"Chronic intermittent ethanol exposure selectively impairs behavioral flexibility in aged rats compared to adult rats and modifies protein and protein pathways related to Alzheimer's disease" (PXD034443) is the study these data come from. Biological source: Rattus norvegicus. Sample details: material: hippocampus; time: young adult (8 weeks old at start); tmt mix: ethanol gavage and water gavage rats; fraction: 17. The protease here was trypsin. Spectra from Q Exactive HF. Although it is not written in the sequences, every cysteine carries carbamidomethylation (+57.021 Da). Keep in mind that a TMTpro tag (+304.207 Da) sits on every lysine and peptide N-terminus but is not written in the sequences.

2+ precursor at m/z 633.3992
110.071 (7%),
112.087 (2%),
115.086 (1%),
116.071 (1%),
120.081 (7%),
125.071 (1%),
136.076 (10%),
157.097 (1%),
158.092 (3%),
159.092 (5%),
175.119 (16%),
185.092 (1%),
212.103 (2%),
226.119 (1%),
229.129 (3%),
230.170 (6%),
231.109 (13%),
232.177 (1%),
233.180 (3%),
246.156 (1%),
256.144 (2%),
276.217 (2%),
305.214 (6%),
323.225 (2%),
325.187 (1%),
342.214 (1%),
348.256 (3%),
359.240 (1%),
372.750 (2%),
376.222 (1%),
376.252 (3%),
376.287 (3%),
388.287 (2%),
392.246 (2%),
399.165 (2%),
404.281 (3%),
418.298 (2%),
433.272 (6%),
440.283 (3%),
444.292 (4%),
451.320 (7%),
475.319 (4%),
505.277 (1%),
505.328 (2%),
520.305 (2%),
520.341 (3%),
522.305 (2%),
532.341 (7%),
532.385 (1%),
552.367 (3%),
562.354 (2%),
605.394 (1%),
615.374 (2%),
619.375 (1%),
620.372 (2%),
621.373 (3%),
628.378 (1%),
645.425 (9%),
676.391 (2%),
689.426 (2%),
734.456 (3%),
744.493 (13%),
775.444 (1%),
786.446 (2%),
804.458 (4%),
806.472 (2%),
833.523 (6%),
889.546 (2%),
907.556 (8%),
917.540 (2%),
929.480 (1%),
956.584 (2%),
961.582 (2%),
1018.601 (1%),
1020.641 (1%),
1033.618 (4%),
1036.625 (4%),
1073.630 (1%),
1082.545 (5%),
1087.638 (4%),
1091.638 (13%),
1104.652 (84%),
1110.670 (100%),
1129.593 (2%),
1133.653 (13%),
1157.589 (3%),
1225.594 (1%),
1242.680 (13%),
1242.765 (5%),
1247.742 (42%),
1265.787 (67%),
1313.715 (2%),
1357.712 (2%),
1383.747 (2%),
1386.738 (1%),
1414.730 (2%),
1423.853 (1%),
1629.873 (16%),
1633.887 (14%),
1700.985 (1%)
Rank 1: QVLVYLAR - confident, 99%
Modified residues: only the fixed ones
Monoisotopic mass: 1264.7828 Da
Precursor mass error: +0.8 ppm
Explained intensity: 27%
Protein match: Carboxypeptidase D (Cpd, Q9JHW1)
Residues: 147-154
Peak identities:
112.087  immonium R-NH3
136.076  immonium Y
158.092  y1-NH3
175.119  y1
229.129  y2-NH3
246.156  y2
305.214  cleaved tag
342.214  y3-NH3
359.240  y3
433.272  b1
505.277  y4-NH3
522.305  y4
532.341  b2
621.373  y5
645.425  b3
734.456  y6
744.493  b4
833.523  y7
889.546  b5-H2O
907.556  b5
1020.641  b6
1265.787  precursor